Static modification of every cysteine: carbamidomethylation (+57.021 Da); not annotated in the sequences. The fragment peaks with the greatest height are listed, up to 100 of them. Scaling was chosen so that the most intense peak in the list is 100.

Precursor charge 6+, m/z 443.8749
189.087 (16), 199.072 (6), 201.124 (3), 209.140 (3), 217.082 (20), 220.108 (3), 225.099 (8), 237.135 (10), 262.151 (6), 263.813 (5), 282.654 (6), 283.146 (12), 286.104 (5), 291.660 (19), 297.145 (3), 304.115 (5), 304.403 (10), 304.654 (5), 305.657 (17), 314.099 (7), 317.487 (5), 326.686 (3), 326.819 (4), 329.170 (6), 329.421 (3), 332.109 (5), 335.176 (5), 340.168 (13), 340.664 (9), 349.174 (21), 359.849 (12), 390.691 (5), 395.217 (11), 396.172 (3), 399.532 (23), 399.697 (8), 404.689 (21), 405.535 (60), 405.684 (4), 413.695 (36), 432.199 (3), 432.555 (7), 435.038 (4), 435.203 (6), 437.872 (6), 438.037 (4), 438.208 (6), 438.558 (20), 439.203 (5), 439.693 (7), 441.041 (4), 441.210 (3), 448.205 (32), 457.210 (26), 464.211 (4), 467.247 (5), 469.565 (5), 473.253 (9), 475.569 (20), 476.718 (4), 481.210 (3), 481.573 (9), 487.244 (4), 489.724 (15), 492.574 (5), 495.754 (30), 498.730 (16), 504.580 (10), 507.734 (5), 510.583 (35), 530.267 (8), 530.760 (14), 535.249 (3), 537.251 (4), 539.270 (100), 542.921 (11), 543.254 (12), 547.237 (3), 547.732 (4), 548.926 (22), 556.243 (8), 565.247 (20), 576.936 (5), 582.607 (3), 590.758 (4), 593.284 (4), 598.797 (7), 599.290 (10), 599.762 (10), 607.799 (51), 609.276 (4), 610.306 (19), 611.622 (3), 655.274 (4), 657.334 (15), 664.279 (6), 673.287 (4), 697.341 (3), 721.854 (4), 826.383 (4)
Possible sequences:
* QRTSHSESTDSEVHSGGSHRPHSR (99%)
PTMs: none; Precursor mass error: +0.7 ppm; Share of listed intensity explained: 74%; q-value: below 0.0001; Protein match: Filaggrin-2 (FLG2, Q5D862); Residues: 1572-1595; Species: Homo sapiens; Measured neutral mass: 2657.206 Da
Peaks accounted for: internal-TS at 189.087, internal-SE-H2O at 199.072, internal-VH-CO at 209.140, internal-SE at 217.082, internal-SH at 225.099, internal-VH at 237.135, y2 at 262.151, y6³⁺ at 263.813, internal-SES-H2O at 286.104, b5-NH3²⁺ at 297.145, internal-SES at 304.115, b5²⁺ at 305.657, internal-DSE-H2O at 314.099, y5²⁺ at 326.686, internal-DSE at 332.109, b6-H2O²⁺ at 340.168, b6-NH3²⁺ at 340.664, b6²⁺ at 349.174, y10³⁺ at 359.849, y6²⁺ at 395.217, b7-H2O²⁺ at 404.689, y11³⁺ at 405.535, b7²⁺ at 413.695, y12³⁺ at 438.558, precursor-NH3⁶⁺ at 441.041, precursor-NH3⁶⁺+i at 441.210, b8-H2O²⁺ at 448.205, b8²⁺ at 457.210, y8²⁺ at 467.247, b4 at 473.253, y13³⁺ at 481.573, y9-NH3²⁺ at 487.244, y9²⁺ at 495.754, b9-H2O²⁺ at 498.730, b9²⁺ at 507.734, y14³⁺ at 510.583, y10-H2O²⁺ at 530.267, y10-NH3²⁺ at 530.760, y10²⁺ at 539.270, y15³⁺ at 548.926, b10-H2O²⁺ at 556.243, b10²⁺ at 565.247, y16³⁺ at 582.607, b5-NH3 at 593.284, y11-H2O²⁺ at 598.797, y11-NH3²⁺ at 599.290, b11-H2O²⁺ at 599.762, y11²⁺ at 607.799, b5 at 610.306, y17³⁺ at 611.622, y12²⁺ at 657.334, b12-H2O²⁺ at 664.279, b12²⁺ at 673.287, b6 at 697.341, y13²⁺ at 721.854, b7 at 826.383

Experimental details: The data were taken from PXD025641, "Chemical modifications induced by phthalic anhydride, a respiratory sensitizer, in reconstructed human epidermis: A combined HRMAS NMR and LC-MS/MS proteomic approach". The sample derives from Homo sapiens. Digestion: trypsin. MS used: Q Exactive HF.